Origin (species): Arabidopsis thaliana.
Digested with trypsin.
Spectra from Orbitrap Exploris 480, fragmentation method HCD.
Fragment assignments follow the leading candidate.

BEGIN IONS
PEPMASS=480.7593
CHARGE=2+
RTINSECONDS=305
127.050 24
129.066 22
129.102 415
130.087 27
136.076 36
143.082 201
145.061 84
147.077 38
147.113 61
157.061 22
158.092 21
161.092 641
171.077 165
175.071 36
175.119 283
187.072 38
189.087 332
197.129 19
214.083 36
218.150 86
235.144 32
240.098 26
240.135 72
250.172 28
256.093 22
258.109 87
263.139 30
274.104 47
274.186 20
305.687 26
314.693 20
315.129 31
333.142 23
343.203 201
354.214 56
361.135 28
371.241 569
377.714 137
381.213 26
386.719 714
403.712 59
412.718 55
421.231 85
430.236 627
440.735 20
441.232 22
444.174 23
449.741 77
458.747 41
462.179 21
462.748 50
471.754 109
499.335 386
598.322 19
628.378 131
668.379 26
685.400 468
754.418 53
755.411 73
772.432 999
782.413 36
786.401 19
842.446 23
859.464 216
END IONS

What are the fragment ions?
[(772.432, "y7"), (386.719, "y7++"), (161.092, "a2"), (430.236, "y8++"), (371.241, "y3"), (685.400, "y6"), (499.335, "y4"), (189.087, "b2"), (175.119, "y1"), (859.464, "y8"), (343.203, "y6++"), (171.077, "b2-H2O"), (377.714, "y7-H2O++"), (628.378, "y5"), (471.754, "prec-H2O++"), (258.109, "b3-H2O"), (421.231, "y8-H2O++"), (145.061, "internal SG"), (755.411, "y7-NH3"), (354.214, "y3-NH3"), (754.418, "y7-H2O"), (274.104, "internal SGE"), (147.077, "internal SS-CO"), (187.072, "internal GE"), (175.071, "internal SS"), (315.129, "b4-H2O"), (250.172, "y4++"), (361.135, "internal SSGE"), (305.687, "y5-H2O++"), (668.379, "y6-NH3"), (127.050, "internal SG-H2O"), (444.174, "b5-H2O"), (333.142, "b4"), (157.061, "internal SS-H2O"), (256.093, "internal SGE-H2O"), (462.179, "b5"), (158.092, "y1-NH3"), (274.186, "y2"), (314.693, "y5++"), (197.129, "internal PV"), (786.401, "b8")]

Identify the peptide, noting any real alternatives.
TSSGEKPVR 0.99

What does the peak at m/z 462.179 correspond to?
m/z 462.179 = b5; the first 5 residues (TSSGE), charge 1+.

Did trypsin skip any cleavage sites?
Missed cleavages: none.